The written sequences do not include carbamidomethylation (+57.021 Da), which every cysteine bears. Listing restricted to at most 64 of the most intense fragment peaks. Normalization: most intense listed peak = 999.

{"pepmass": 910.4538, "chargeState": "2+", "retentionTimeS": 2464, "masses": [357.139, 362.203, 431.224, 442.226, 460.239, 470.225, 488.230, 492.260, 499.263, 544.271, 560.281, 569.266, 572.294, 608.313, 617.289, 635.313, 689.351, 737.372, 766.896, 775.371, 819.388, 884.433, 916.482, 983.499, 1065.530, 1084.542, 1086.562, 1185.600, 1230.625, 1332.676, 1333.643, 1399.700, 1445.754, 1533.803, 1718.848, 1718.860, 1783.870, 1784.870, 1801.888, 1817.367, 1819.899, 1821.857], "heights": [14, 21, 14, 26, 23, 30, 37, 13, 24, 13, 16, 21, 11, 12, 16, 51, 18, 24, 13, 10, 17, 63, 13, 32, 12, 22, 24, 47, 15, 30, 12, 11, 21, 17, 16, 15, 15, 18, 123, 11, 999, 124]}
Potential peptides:
  TGESLFTTVFTHHGTGK | secure
Formula: C81H122N22O26
Calculated monoisotopic mass: 1818.8901 Da
Matched intensity: 74%
Bond coverage: 11 of 16
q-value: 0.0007
Source protein: AIM24 family protein (CCNA_01172, A0A0H3C5S8)
Residues the ladder does not order: G2-E3, T11-H12, G14-K17
Fragment assignments: 362.203 = y4, 499.263 = y5, 737.372 = y7, 884.433 = y8, 983.499 = y9, 492.260 = y9²⁺, 1084.542 = y10, 1185.600 = y11, 1332.676 = y12, 1445.754 = y13, 766.896 = y14²⁺, 1718.848 = y16, 488.230 = b5, 635.313 = b6, 357.139 = b4-H2O, 470.225 = b5-H2O, 617.289 = b6-H2O, 819.388 = b8-H2O, 1065.530 = b10-H2O, 460.239 = a5, 1819.899 = parent

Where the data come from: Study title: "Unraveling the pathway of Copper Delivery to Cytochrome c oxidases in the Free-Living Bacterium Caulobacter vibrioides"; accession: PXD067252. This sample is of Caulobacter vibrioides NA1000 origin. Conditions of this sample: strain: NA1000; material: whole cells. Digestion enzyme: trypsin. Mass spectrometer: timsTOF Pro.